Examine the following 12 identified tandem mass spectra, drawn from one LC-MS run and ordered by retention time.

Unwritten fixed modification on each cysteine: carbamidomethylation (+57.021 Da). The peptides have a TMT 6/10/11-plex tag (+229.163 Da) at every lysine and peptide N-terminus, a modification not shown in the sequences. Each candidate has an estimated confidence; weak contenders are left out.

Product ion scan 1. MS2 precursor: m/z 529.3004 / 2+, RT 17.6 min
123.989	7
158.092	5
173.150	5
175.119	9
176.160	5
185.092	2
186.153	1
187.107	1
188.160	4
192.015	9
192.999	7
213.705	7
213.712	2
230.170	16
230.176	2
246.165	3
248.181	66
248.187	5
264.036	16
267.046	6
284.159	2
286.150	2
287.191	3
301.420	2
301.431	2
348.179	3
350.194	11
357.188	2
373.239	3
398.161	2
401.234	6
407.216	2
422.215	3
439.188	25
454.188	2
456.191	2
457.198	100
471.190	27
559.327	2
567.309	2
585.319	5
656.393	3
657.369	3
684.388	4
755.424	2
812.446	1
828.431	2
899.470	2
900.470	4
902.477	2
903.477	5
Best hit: GNPSVAGAR - 0.90
Modifications: only the fixed ones | Mass error: -1.6 ppm | Stretches of unproven order: P3-S4
Annotated peaks:
| m/z | ion |
|---|---|
| 158.092 | y1-NH3 |
| 175.119 | y1 |
| 230.170 | whole tag |
| 286.150 | y3-NH3 |
| 287.191 | b1 |
| 357.188 | y4-NH3 |
| 373.239 | a2 |
| 401.234 | b2 |
| 567.309 | b4-H2O |
| 585.319 | b4 |
| 656.393 | a5 |
| 657.369 | y7 |
| 684.388 | b5 |
| 755.424 | b6 |
| 812.446 | b7 |

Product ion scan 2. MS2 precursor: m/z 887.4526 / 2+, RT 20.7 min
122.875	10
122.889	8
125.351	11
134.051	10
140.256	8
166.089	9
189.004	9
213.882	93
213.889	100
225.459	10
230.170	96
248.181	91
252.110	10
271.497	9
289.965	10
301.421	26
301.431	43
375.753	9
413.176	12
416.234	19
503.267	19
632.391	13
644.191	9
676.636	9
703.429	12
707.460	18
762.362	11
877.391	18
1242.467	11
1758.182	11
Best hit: ADSVCDGHAAGQK - 0.90
Modifications: only the fixed ones | Mass error: +1.4 ppm | Stretches of unproven order: A1-D2, V4-C5, G7-H8, A10-K13
Annotated peaks:
| m/z | ion |
|---|---|
| 230.170 | whole tag |
| 416.234 | b2 |
| 503.267 | b3 |
| 632.391 | y4 |
| 703.429 | y5 |
| 762.362 | b5 |
| 877.391 | b6 |

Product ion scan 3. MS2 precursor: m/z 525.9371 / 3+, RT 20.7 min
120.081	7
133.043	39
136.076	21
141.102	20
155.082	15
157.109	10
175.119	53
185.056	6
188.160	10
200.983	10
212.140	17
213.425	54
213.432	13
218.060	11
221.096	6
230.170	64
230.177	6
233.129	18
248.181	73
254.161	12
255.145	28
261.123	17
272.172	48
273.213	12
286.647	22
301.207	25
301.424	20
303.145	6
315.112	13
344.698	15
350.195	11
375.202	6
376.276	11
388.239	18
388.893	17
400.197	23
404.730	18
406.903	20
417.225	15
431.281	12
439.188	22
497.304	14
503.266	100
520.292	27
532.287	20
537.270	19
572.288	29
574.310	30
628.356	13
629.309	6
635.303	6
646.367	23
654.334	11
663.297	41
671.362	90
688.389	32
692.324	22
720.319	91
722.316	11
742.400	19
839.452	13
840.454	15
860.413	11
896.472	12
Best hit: ASDCGPAPYRPR - 0.99
Modifications: only the fixed ones | Mass error: +4.3 ppm | Stretches of unproven order: P6-A7, P8-R10
Annotated peaks:
| m/z | ion |
|---|---|
| 133.043 | Imm-C(cam) |
| 136.076 | Imm-Y |
| 155.082 | internal-GP |
| 157.109 | y1-H2O |
| 175.119 | y1 |
| 218.060 | internal-CG |
| 230.170 | whole tag |
| 233.129 | internal-PY-CO |
| 254.161 | y2-H2O |
| 255.145 | y2-NH3 |
| 261.123 | internal-PY |
| 272.172 | y2 |
| 273.213 | a1 |
| 301.207 | b1 |
| 315.112 | internal-CGP |
| 344.698 | y5²⁺ |
| 388.239 | b2 |
| 417.225 | internal-PYR |
| 503.266 | b3 |
| 537.270 | y9²⁺ |
| 574.310 | y4-NH3 |
| 635.303 | a4 |
| 663.297 | b4 |
| 671.362 | y5-NH3 |
| 688.389 | y5 |
| 692.324 | a5 |
| 720.319 | b5 |
| 742.400 | y6-NH3 |
| 839.452 | y7-NH3 |
| 896.472 | y8-NH3 |

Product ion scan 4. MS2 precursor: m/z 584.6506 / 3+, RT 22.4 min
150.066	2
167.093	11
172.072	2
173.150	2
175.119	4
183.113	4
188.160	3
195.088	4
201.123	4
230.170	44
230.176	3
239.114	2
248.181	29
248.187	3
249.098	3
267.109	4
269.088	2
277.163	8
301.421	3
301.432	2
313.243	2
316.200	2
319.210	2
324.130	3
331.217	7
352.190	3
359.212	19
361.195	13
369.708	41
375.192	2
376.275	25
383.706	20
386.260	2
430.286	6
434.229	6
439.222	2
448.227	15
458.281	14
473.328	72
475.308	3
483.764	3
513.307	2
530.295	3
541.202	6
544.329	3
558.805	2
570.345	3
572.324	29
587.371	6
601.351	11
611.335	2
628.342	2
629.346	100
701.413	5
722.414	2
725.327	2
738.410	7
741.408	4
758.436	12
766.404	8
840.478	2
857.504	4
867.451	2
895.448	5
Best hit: EVNGHEVGNNPK - 0.90
Modifications: only the fixed ones | Mass error: -3.9 ppm | Stretches of unproven order: none
Annotated peaks:
| m/z | ion |
|---|---|
| 167.093 | internal-GH-CO |
| 172.072 | internal-NG |
| 195.088 | internal-GH |
| 230.170 | whole tag |
| 239.114 | internal-HE-CO |
| 249.098 | internal-HE-H2O |
| 267.109 | internal-HE |
| 324.130 | internal-GHE |
| 331.217 | a1 |
| 359.212 | b1 |
| 375.192 | b5-NH3²⁺ |
| 376.275 | y1 |
| 383.706 | b5²⁺ |
| 430.286 | a2 |
| 439.222 | b6-H2O²⁺ |
| 448.227 | b6²⁺ |
| 458.281 | b2 |
| 473.328 | y2 |
| 544.329 | a3 |
| 570.345 | y3-NH3 |
| 572.324 | b3 |
| 587.371 | y3 |
| 601.351 | a4 |
| 611.335 | b4-H2O |
| 629.346 | b4 |
| 701.413 | y4 |
| 738.410 | a5 |
| 741.408 | y5-NH3 |
| 758.436 | y5 |
| 766.404 | b5 |
| 840.478 | y6-NH3 |
| 857.504 | y6 |
| 867.451 | a6 |
| 895.448 | b6 |

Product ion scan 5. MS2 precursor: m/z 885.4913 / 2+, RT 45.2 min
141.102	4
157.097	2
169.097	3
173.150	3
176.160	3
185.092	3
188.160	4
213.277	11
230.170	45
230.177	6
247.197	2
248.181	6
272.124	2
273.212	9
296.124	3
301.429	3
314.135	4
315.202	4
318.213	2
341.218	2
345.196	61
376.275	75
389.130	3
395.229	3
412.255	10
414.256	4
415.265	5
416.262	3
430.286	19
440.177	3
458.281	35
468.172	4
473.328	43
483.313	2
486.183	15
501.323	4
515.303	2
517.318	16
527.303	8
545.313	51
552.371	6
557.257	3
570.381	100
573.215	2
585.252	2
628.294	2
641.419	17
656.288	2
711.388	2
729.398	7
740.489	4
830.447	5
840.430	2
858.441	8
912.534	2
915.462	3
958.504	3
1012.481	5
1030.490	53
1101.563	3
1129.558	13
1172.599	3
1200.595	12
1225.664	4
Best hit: DLSPSEGDVAPPK - 0.99
Modifications: only the fixed ones | Mass error: +3.8 ppm | Stretches of unproven order: P4-S5
Annotated peaks:
| m/z | ion |
|---|---|
| 141.102 | internal-AP-CO |
| 157.097 | internal-SP-CO |
| 169.097 | internal-AP |
| 185.092 | internal-SP |
| 230.170 | whole tag |
| 272.124 | internal-SPS |
| 296.124 | internal-PSE-H2O |
| 314.135 | internal-PSE |
| 345.196 | b1 |
| 376.275 | y1 |
| 389.130 | internal-SEGD |
| 430.286 | a2 |
| 458.281 | b2 |
| 473.328 | y2 |
| 486.183 | internal-PSEGD |
| 517.318 | a3 |
| 527.303 | b3-H2O |
| 545.313 | b3 |
| 552.371 | y3-H2O |
| 570.381 | y3 |
| 585.252 | internal-PSEGDV |
| 641.419 | y4 |
| 711.388 | b5-H2O |
| 729.398 | b5 |
| 740.489 | y5 |
| 830.447 | a6 |
| 840.430 | b6-H2O |
| 858.441 | b6 |
| 912.534 | y7 |
| 915.462 | b7 |
| 1012.481 | b8-H2O |
| 1030.490 | b8 |
| 1101.563 | a9 |
| 1129.558 | b9 |
| 1172.599 | a10 |
| 1200.595 | b10 |
| 1225.664 | y10 |

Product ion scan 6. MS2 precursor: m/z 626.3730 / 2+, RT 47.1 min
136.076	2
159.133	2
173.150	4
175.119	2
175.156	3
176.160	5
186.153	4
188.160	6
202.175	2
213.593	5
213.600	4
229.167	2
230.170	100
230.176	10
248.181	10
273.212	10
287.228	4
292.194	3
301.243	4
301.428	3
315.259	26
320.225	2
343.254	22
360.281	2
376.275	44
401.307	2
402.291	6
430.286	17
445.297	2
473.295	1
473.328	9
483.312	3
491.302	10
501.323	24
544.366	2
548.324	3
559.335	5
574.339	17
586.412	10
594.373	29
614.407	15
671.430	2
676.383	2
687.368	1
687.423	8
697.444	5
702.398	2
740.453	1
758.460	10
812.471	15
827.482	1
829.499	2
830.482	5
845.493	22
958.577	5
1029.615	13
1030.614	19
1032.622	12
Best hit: ISALM(ox)DK - 0.99
Modifications: oxidation on M5 | Mass error: +0.4 ppm | Stretches of unproven order: none
Annotated peaks:
| m/z | ion |
|---|---|
| 230.170 | whole tag |
| 315.259 | a1 |
| 343.254 | b1 |
| 376.275 | y1 |
| 402.291 | a2 |
| 430.286 | b2 |
| 473.295 | y2-H2O |
| 473.328 | a3 |
| 483.312 | b3-H2O |
| 491.302 | y2 |
| 501.323 | b3 |
| 574.339 | y3-CH4SO |
| 586.412 | a4 |
| 594.373 | precursor-CH4SO²⁺ |
| 614.407 | b4 |
| 687.423 | y4-CH4SO |
| 697.444 | b5-CH4SO |
| 758.460 | y5-CH4SO |
| 812.471 | b6-CH4SO |
| 845.493 | y6-CH4SO |

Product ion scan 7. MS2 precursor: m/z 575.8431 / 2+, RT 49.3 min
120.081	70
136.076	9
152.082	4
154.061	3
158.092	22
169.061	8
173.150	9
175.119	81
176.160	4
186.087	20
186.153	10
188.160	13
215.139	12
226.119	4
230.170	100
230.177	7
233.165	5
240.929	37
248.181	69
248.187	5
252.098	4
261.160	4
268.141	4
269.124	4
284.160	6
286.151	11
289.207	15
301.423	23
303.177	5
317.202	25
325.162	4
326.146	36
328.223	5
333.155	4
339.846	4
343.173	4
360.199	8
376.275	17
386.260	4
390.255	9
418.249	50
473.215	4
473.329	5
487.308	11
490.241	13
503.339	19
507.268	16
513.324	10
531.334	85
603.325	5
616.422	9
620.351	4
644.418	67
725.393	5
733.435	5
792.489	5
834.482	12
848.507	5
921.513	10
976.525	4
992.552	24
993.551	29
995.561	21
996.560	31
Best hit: STLLFGQR - 0.99
Modifications: only the fixed ones | Mass error: +0.7 ppm | Stretches of unproven order: none
Annotated peaks:
| m/z | ion |
|---|---|
| 120.081 | Imm-F |
| 158.092 | y1-NH3 |
| 175.119 | y1 |
| 186.087 | internal-GQ |
| 215.139 | internal-TL |
| 230.170 | whole tag |
| 233.165 | internal-LF-CO |
| 261.160 | internal-LF |
| 286.151 | y2-NH3 |
| 289.207 | a1 |
| 303.177 | y2 |
| 317.202 | b1 |
| 328.223 | internal-TLL |
| 333.155 | internal-FGQ |
| 343.173 | y3-NH3 |
| 360.199 | y3 |
| 390.255 | a2 |
| 418.249 | b2 |
| 490.241 | y4-NH3 |
| 503.339 | a3 |
| 507.268 | y4 |
| 513.324 | b3-H2O |
| 531.334 | b3 |
| 603.325 | y5-NH3 |
| 616.422 | a4 |
| 620.351 | y5 |
| 644.418 | b4 |
| 733.435 | y6 |
| 834.482 | y7 |
| 848.507 | b6 |

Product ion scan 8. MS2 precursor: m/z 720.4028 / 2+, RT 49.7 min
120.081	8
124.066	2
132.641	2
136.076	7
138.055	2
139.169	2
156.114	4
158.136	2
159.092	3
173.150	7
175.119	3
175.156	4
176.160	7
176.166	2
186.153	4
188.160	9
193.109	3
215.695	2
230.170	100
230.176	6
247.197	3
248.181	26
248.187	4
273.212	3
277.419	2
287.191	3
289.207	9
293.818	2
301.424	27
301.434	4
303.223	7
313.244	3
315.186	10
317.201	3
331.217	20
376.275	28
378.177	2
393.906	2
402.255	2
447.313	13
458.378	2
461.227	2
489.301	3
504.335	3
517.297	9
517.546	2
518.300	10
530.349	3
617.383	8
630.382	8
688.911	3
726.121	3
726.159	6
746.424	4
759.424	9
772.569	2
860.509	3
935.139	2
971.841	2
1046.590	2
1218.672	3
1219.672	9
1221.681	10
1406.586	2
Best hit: TWLESM(ox)AK - 0.99
Modifications: oxidation on M6 | Mass error: +1.0 ppm | Stretches of unproven order: S5-M6
Annotated peaks:
| m/z | ion |
|---|---|
| 159.092 | Imm-W |
| 230.170 | whole tag |
| 303.223 | a1 |
| 331.217 | b1 |
| 376.275 | y1 |
| 447.313 | y2 |
| 489.301 | a2 |
| 517.297 | b2 |
| 530.349 | y3-CH4SO |
| 617.383 | y4-CH4SO |
| 630.382 | b3 |
| 746.424 | y5-CH4SO |
| 759.424 | b4 |

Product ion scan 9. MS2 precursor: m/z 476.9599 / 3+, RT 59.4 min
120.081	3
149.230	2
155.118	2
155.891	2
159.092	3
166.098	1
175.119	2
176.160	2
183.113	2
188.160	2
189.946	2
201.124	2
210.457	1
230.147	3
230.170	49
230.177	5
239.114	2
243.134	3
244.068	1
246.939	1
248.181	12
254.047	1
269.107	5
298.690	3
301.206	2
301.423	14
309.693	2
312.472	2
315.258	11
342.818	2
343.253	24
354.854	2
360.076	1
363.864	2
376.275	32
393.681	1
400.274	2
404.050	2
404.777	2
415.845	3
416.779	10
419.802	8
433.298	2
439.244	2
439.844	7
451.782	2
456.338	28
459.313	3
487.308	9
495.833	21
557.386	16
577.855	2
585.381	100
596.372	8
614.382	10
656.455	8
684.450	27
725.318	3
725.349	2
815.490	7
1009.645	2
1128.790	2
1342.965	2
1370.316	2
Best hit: ILEVMHTK - 0.98
Modifications: only the fixed ones | Mass error: +0.2 ppm | Stretches of unproven order: H6-T7
Annotated peaks:
| m/z | ion |
|---|---|
| 230.170 | whole tag |
| 239.114 | internal-HT |
| 243.134 | internal-LE |
| 269.107 | internal-MH |
| 298.690 | y3-H2O²⁺ |
| 315.258 | a1 |
| 343.253 | b1 |
| 376.275 | y1 |
| 456.338 | b2 |
| 459.313 | y2-H2O |
| 557.386 | a3 |
| 585.381 | b3 |
| 596.372 | y3-H2O |
| 614.382 | y3 |
| 656.455 | a4 |
| 684.450 | b4 |
| 815.490 | b5 |

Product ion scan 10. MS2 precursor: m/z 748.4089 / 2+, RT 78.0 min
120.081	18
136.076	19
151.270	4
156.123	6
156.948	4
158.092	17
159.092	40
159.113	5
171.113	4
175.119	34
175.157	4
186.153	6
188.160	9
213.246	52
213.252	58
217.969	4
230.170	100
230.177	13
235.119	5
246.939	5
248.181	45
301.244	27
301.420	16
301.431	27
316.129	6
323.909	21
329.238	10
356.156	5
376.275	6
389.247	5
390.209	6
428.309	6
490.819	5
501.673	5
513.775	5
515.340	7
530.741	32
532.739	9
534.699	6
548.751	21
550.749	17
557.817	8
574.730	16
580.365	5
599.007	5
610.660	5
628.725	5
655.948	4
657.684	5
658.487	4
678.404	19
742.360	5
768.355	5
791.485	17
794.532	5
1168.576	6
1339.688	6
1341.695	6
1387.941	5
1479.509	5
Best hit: VVSYLWEQSR - 0.99
Modifications: only the fixed ones | Mass error: -0.1 ppm | Stretches of unproven order: W6-E7, Q8-S9
Annotated peaks:
| m/z | ion |
|---|---|
| 136.076 | Imm-Y |
| 158.092 | y1-NH3 |
| 159.092 | Imm-W |
| 175.119 | y1 |
| 230.170 | whole tag |
| 301.244 | a1 |
| 329.238 | b1 |
| 390.209 | y3 |
| 428.309 | b2 |
| 515.340 | b3 |
| 678.404 | b4 |
| 791.485 | b5 |

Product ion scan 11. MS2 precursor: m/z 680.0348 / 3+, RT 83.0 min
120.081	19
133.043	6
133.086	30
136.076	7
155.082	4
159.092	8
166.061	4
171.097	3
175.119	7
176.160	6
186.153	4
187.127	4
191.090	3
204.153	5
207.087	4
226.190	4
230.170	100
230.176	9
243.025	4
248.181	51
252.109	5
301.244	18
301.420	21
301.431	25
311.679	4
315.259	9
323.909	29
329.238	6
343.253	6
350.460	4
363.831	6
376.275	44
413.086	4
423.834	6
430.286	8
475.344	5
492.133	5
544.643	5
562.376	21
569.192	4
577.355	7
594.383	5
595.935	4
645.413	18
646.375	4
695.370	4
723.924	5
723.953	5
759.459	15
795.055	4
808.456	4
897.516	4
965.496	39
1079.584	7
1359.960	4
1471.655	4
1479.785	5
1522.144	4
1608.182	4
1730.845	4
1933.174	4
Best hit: ISFCLDIHNM(ox)SVK - 0.99
Modifications: oxidation on M10 | Mass error: +1.6 ppm | Stretches of unproven order: C4-D6, I7-M10
Annotated peaks:
| m/z | ion |
|---|---|
| 120.081 | Imm-F |
| 133.043 | Imm-C(cam) |
| 230.170 | whole tag |
| 315.259 | a1 |
| 343.253 | b1 |
| 376.275 | y1 |
| 430.286 | b2 |
| 475.344 | y2 |
| 562.376 | y3 |
| 577.355 | b3 |
| 645.413 | y4-CH4SO |
| 759.459 | y5-CH4SO |
| 965.496 | b6 |

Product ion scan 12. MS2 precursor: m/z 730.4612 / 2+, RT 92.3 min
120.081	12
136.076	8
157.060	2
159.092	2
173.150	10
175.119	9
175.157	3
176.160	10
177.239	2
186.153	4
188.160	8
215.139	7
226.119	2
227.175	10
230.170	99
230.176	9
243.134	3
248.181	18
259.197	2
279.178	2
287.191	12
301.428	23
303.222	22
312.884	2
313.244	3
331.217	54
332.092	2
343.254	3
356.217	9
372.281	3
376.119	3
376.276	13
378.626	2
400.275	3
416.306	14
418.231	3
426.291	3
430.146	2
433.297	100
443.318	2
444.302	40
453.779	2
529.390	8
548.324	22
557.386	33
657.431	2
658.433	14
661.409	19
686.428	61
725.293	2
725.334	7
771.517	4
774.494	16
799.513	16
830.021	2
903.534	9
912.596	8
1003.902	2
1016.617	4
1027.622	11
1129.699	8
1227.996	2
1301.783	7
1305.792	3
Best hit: TLLEILDGK - 0.99
Modifications: only the fixed ones | Mass error: +1.0 ppm | Stretches of unproven order: none
Annotated peaks:
| m/z | ion |
|---|---|
| 215.139 | internal-LE-CO |
| 227.175 | internal-LL |
| 230.170 | whole tag |
| 243.134 | internal-LE |
| 303.222 | a1 |
| 331.217 | b1 |
| 356.217 | internal-LLE |
| 376.276 | y1 |
| 416.306 | a2 |
| 426.291 | b2-H2O |
| 433.297 | y2 |
| 444.302 | b2 |
| 529.390 | a3 |
| 548.324 | y3 |
| 557.386 | b3 |
| 658.433 | a4 |
| 661.409 | y4 |
| 686.428 | b4 |
| 771.517 | a5 |
| 774.494 | y5 |
| 799.513 | b5 |
| 903.534 | y6 |
| 912.596 | b6 |
| 1016.617 | y7 |
| 1027.622 | b7 |
| 1129.699 | y8 |

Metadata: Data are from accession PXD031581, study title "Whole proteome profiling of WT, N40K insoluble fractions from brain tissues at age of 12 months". Source organism: Mus musculus. The digestion used trypsin. Acquired on Q Exactive HF with HCD.